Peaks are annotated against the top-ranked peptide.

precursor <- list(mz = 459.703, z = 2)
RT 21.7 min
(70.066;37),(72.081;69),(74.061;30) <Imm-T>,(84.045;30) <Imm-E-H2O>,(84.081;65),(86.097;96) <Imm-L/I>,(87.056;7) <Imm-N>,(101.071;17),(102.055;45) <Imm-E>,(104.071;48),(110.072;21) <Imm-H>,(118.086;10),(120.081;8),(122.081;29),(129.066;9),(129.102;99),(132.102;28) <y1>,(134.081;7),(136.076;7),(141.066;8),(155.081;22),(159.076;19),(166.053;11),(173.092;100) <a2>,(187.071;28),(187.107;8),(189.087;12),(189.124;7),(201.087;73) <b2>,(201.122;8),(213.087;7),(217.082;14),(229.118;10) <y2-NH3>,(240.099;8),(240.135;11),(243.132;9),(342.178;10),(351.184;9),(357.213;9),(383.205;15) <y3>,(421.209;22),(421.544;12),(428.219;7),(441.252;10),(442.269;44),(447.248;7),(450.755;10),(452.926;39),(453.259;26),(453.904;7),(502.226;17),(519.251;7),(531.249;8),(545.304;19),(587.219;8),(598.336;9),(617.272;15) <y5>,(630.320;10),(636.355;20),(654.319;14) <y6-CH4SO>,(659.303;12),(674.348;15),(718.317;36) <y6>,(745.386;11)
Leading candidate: AETSM[+15.9949]HNL (98%)
Mods: oxidation on M5
Formula: C36H59N11O15S
Matched intensity: 36%
Cleavages seen: 4 of 7
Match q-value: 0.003
Protein: Endophilin-A2 (SH3GL1, Q99961)
Location: 197-204
Taxon: Homo sapiens
Measured neutral mass: 917.391 Da
Order not shown by the fragments: A1-E2, S4-M5, H6-N7

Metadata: The sample was prepared from Homo sapiens. Recorded for this sample: strain: HMy2.C1R transfected with HLA-B*40:02; material: B lymphoblastoid cells; extract: HLA class I-bound peptides (W6/32 immunoaffinity, acid elution). Which protease was used? None; the peptides were measured undigested. MS instrument: Q Exactive | fragmentation: HCD.